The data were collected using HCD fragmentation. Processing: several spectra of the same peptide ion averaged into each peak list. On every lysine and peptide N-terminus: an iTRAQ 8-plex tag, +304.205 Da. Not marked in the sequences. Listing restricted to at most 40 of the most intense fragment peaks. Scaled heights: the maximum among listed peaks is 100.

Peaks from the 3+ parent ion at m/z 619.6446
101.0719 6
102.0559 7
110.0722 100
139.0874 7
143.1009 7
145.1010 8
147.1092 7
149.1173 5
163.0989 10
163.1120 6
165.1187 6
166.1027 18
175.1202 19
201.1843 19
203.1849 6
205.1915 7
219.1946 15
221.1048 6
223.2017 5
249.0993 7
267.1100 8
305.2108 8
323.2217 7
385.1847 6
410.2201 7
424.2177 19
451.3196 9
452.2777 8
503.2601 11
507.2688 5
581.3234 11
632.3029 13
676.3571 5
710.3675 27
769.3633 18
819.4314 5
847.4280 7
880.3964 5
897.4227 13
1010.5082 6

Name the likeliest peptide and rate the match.
* FEEHLQHEAQER [confident]

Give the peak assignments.
| m/z | ion |
|---|---|
| 101.07 | Q immonium |
| 102.06 | E immonium |
| 110.07 | H immonium |
| 175.12 | y1 |
| 249.10 | int. EH-H2O |
| 267.11 | int. EH |
| 305.21 | cleaved tag |
| 385.18 | y6^2 |
| 424.22 | b4^2 |
| 503.26 | y4 |
| 581.32 | b2 |
| 632.30 | y5 |
| 710.37 | b3 |
| 769.36 | y6 |
| 819.43 | a4 |
| 847.43 | b4 |
| 880.40 | y7-NH3 |
| 897.42 | y7 |
| 1010.51 | y8 |

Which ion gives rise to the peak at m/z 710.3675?
Ion b3 is the peak at m/z 710.3675: the first 3 residues (FEE), charge 1+.

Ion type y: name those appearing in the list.
y1, y4, y5, y6, y7 and y8.

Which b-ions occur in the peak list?
b2, b3 and b4.

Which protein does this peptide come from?
Universal stress protein UP12 (uspG, P39177), residues 58 to 69.